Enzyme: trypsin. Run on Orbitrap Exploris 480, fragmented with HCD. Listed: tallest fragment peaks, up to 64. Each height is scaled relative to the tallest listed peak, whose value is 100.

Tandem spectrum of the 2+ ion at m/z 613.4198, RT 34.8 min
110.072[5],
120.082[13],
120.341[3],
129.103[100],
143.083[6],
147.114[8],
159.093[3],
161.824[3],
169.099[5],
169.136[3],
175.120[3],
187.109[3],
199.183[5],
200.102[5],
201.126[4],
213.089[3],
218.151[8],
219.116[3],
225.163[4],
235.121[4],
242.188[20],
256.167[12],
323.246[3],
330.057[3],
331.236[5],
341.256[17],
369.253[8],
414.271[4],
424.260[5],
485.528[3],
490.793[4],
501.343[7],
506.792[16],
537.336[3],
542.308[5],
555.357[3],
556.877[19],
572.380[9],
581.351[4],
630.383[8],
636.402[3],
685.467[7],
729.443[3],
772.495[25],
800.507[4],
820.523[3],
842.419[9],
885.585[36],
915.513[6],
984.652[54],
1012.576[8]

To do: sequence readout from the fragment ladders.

Precursor m/z 613.4198, charge 2+, neutral mass 1224.825 Da.

y ladder (C-terminus first), start = water + proton (19.018):
y1 147.114: +128.096 = K
y2 218.151: +71.037 = A
y3 331.236: +113.085 = L/I
y5 501.343: +170.107 = a gap that could be A + V, or G + L/I
y6 572.380: +71.037 = A
y7 685.467: +113.087 = L/I
y8 772.495: +87.028 = S
y9 885.585: +113.090 = L/I
y10 984.652: +99.067 = V
Taking the last y ion from MH+ leaves 241.18 = a gap that could be K + L/I

The b ions, taken from the N-terminus, build up from a proton (1.007):
b2 242.188: +241.181 = a gap that could be K + L/I
b3 341.256: +99.068 = V

Reading, N- to C-terminus: <gap 241.181>VLSLA<gap 170.107>LAK (unresolved stretches are given as masses). Any L could be I.

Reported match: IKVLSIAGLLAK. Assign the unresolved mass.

IK weighs 241.179, for the gap of 241.181.
GL weighs 170.106, for the gap of 170.107.
Whole peptide: calculated 1224.817 Da, measured 1224.825.

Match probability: 99%
Peak annotations:
147.114  y1
218.151  y2
331.236  y3
501.343  y5
572.380  y6
685.467  y7
772.495  y8
885.585  y9
984.652  y10
556.877  y11++
242.188  b2
341.256  b3
129.103  y1-H2O
201.126  y2-NH3
555.357  y6-NH3
225.163  b2-NH3
323.246  b3-H2O